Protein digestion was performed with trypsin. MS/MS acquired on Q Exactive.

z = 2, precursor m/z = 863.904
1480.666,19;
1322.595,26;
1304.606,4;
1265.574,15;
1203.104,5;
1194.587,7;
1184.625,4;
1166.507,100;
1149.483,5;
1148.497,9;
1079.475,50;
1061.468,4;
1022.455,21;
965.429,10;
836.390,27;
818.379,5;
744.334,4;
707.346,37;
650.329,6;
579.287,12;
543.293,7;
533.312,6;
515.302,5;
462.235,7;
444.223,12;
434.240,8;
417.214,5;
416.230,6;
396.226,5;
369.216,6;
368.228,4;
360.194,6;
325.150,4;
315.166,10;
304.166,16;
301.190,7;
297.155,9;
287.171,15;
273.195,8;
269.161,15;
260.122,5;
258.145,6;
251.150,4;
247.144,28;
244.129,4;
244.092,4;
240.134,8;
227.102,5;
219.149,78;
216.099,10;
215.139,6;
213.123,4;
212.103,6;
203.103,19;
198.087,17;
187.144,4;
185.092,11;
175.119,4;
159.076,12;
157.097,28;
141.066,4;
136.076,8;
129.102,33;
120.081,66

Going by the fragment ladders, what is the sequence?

Precursor m/z = 863.904, charge = 2+, neutral mass = 1725.793 Da.

The y series is read from the C-terminus and starts from water plus a proton (19.018):
y2 203.103: +184.085 = perhaps P + S (order unknown)
y3 260.122: +57.019 = G
y5 579.287: +319.165 = perhaps R + Y (order unknown)
y6 650.329: +71.042 = A
y7 707.346: +57.017 = G
y8 836.390: +129.044 = E
y9 965.429: +129.039 = E
y10 1022.455: +57.026 = G
y11 1079.475: +57.020 = G
y12 1166.507: +87.032 = S
y13 1265.574: +99.067 = V
y14 1322.595: +57.021 = G
y16 1480.666: +158.071 = perhaps A + S, or G + T (order unknown)
Intact peptide (MH+) less the final y ion: 246.13 = perhaps F + V (order unknown)

b-ion ladder, read starting at the N-terminus, from a single proton (1.007):
b2 247.144: +246.137 = perhaps F + V (order unknown)
b3 304.166: +57.022 = G
b5 462.235: +158.069 = perhaps A + S, or G + T (order unknown)

Given the precursor mass, the b ion at 304.166 and the y ion at 1322.595 break bonds that are 101.05 apart: T

That gives [246.137 Da]GTGVSGGEEGA[319.165 Da]G[184.085 Da]; these steps do not settle the rest.

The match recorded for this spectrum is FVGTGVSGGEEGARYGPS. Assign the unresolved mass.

246.137 Da is FV, whose residues add up to 246.137.
319.165 Da is RY, whose residues add up to 319.164.
184.085 Da is PS, whose residues add up to 184.085.
The whole peptide comes to 1725.796 Da, against 1725.793 measured.

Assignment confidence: very high, 99%
Identified fragments: y12 1166.507 | a2 219.149 | immonium F 120.081 | y11 1079.475 | y7 707.346 | internal VG-CO 129.102 | internal VG 157.097 | b2 247.144 | y8 836.390 | y14 1322.595 | y10 1022.455 | y2 203.103 | y16 1480.666 | internal GTG-H2O 198.087 | b3 304.166 | y13 1265.574 | internal GT 159.076 | y5 579.287 | b5-H2O 444.223 | y2-H2O 185.092 | internal VGTG 315.166 | y9 965.429 | internal GTG 216.099 | y12-H2O 1148.497 | a5 434.240 | immonium Y 136.076 | internal VGT-H2O 240.134 | b6-H2O 543.293 | b5 462.235 | internal VGT 258.145 | y6 650.329 | y12-NH3 1149.483 | y8-H2O 818.379 | y3 260.122 | internal GT-H2O 141.066 | y11-H2O 1061.468 | internal GVS 244.129 | internal GGE 244.092